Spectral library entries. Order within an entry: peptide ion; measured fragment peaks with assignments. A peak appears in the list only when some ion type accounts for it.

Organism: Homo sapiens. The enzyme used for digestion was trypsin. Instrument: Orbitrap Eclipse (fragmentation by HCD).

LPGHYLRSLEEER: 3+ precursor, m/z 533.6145
175.118	71	y1
183.148	57	a2
211.143	29	b2
292.139	36	int PGH
304.160	112	y2
444.561	257	y10^3
463.568	50	y11^3
463.902	65	y11^3 iso1
495.919	930	y12^3
496.253	999	y12^3 iso1
527.611	41	prec-18^3
597.808	246	y9^2
666.336	116	y10^2
686.339	36	y11-17^2
686.839	49	y11-17^2 iso1
694.848	676	y11^2
734.862	69	y12-17^2
743.373	491	y12^2
Match probability: 99%

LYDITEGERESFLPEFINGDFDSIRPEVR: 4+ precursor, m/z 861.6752
120.080	69	imm(F)
136.075	159	imm(Y)
173.128	34	int SI-28
175.118	54	y1
199.107	50	int PE-28
201.123	77	int SI
227.102	139	int PE
249.160	276	a2
274.187	185	y2
277.155	109	b2
374.171	87	b3-18
392.182	270	b3
428.753	127	y7^2
500.282	62	y4
559.801	157	y9^2
630.983	208	y16^3
638.298	28	b11-18^2
645.827	96	y11^2
702.847	234	y12^2
711.831	30	b12-18^2
712.332	33	b12-18^2 iso1
759.387	195	y13^2
832.923	323	y14^2
856.497	62	y7
897.444	140	y15^2
903.779	85	y23^3
904.114	163	y23^3 iso1
937.452	78	y16-17^2
945.970	999	y16^2
980.475	255	y25^3
1002.511	46	y17^2
1003.013	62	y17^2 iso1
1018.169	122	y26^3
1056.514	352	y27^3
1056.846	787	y27^3 iso1
1110.866	74	y28^3
1119.564	41	y19^2
1275.595	44	b11-18
1293.589	62	b11
1412.662	52	a12
1440.660	204	b12
1525.750	96	a13
1553.744	298	b13
Match probability: 99%

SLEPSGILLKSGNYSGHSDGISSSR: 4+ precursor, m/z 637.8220
110.071	43	imm(H)
136.076	37	imm(Y)
173.128	999	a2
175.119	43	y1
201.123	430	b2
242.114	45	int PSG
330.166	73	b3
355.198	78	int PSGI
371.230	31	int SGIL
436.216	72	y4
468.281	57	int PSGIL
473.225	95	y9^2
501.734	26	y10^2
545.251	39	y11^2
555.533	93	y22^4
555.781	72	y22^4 iso1
581.368	63	int PSGILL
606.321	152	y6
622.311	117	y18^3
626.785	37	y12^2
679.012	87	y20^3
708.023	144	y21^3
712.320	72	y14^2
721.350	93	y7
740.374	865	y22^3
746.820	34	y15-18^2
747.324	50	y15-17^2
755.829	229	y15^2
783.388	106	y23^3
808.380	229	y8
810.880	34	y16-18^2
811.373	38	y16-17^2
819.877	285	y16^2
876.419	204	y17^2
932.961	210	y18^2
945.444	44	y9
1002.462	78	y10
1018.011	62	y20^2
1061.535	57	y21^2
1089.492	60	y11
Match probability: 99%